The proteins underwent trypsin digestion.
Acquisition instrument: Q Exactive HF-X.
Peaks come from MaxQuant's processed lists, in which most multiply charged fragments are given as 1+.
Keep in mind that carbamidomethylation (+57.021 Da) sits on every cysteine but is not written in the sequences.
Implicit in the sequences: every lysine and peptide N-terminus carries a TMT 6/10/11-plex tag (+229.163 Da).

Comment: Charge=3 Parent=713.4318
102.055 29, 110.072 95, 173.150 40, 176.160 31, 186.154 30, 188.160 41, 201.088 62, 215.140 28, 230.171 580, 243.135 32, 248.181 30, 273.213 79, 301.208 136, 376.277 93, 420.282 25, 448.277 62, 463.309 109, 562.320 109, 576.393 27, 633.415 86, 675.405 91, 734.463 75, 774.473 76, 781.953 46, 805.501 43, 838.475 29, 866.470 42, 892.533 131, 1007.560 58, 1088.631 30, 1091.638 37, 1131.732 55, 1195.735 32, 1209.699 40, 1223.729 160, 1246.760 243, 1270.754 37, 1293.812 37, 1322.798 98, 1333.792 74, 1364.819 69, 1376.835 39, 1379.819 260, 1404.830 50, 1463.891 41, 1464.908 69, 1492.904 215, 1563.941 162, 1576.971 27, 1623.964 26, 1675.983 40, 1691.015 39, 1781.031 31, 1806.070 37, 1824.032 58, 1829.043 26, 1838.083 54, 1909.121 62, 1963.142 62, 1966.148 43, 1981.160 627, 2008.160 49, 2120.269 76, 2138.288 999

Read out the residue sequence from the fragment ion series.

Precursor record: m/z 713.4318 | charge 3+ | neutral mass 2137.274 Da.

Start at 19.018 (water plus a proton) and follow the y series from the C-terminus:
y1 376.277: +357.259 = K(+229.16)
y2 463.309: +87.032 = S
y3 576.393: +113.084 = L/I
y4 633.415: +57.022 = G
y5 734.463: +101.048 = T
y6 805.501: +71.038 = A
y7 892.533: +87.032 = S
y8 1007.560: +115.027 = D
y9 1364.819: +357.259 = K(+229.16)
y10 1463.891: +99.072 = V
y11 1576.971: +113.080 = L/I
y12 1691.015: +114.044 = N
y13 1838.083: +147.068 = F
Delta mass, final y ion to intact peptide (MH+): 300.20 = A with the terminal +229.16

Reading the b ions from the N-terminus, with a proton (1.007) as the start:
b1 301.208: +300.201 = A with the terminal +229.16
b2 448.277: +147.069 = F
b3 562.320: +114.043 = N
b4 675.405: +113.085 = L/I
b5 774.473: +99.068 = V
b6 1131.732: +357.259 = K(+229.16)
b7 1246.760: +115.028 = D
b8 1333.792: +87.032 = S
b9 1404.830: +71.038 = A
b(n) 1675.983: +271.153 = an unresolved gap
From: last b ion; to: whole peptide (MH+ - H2O); difference: 444.29 = a gap consistent with K(+229.16) + S

Match: AFNLVKDSATGLSK, calculated mass 2137.272 Da. These steps cannot tell L from I.

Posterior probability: 99%
Peak annotations: y1 (376.277); y2 (463.309); y3 (576.393); y4 (633.415); y5 (734.463); y6 (805.501); y7 (892.533); y8 (1007.560); y9 (1364.819); y10 (1463.891); y11 (1576.971); y12 (1691.015); y13 (1838.083); b1 (301.208); b2 (448.277); b3 (562.320); b4 (675.405); b5 (774.473); b6 (1131.732); b7 (1246.760); b8 (1333.792); b9 (1404.830); b11++ (781.953); b12 (1675.983); a1 (273.213); a2 (420.282); a9 (1376.835); parent (2138.288); tag ion (230.171)